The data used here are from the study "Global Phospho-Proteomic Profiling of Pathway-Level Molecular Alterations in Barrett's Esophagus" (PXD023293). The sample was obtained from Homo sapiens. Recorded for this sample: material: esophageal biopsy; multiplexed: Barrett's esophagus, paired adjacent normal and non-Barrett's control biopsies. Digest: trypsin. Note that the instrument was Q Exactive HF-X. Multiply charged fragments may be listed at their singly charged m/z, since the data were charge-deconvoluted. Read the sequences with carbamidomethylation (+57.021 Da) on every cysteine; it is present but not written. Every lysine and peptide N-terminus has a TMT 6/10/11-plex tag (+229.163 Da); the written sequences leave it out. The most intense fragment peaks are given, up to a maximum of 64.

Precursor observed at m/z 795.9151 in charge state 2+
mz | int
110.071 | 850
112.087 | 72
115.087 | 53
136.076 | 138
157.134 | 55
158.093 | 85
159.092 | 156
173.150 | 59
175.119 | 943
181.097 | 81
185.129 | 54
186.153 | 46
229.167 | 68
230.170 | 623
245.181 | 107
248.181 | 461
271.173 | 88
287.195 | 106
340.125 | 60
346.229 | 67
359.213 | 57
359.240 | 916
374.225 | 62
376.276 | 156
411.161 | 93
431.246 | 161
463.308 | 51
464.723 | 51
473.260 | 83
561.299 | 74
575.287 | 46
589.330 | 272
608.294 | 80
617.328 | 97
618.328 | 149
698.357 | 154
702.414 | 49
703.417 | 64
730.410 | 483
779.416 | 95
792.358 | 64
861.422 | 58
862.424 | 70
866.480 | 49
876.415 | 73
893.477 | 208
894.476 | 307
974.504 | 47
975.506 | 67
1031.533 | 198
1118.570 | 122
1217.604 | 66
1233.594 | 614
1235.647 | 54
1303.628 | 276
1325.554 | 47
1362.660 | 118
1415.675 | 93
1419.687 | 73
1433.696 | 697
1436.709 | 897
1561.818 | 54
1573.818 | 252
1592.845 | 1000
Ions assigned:
y1: 175.12
y3: 359.24
Imm-H: 110.07
whole tag: 230.17
b5: 730.41
b10: 1303.63
a4: 589.33
b6: 893.48
b3: 431.25
Imm-W: 159.09
y6: 698.36
Imm-Y: 136.08
b1: 287.20
b4: 617.33
HSDA internal: 411.16
y1-NH3: 158.09
y5: 561.30
Imm-R-NH3: 112.09
a2: 346.23
y10: 1217.60
b2: 374.23
HSD internal: 340.13
y7: 861.42
a5: 702.41
y8: 974.50
Likeliest peptide: GSGWLYHSDAIR
Probability: 0.99
PTMs: only the fixed ones | Precursor error: +0.2 ppm | Protein's organism: Homo sapiens | Measured neutral mass: 1589.816 Da | Residues whose order the peaks leave open: S8-D9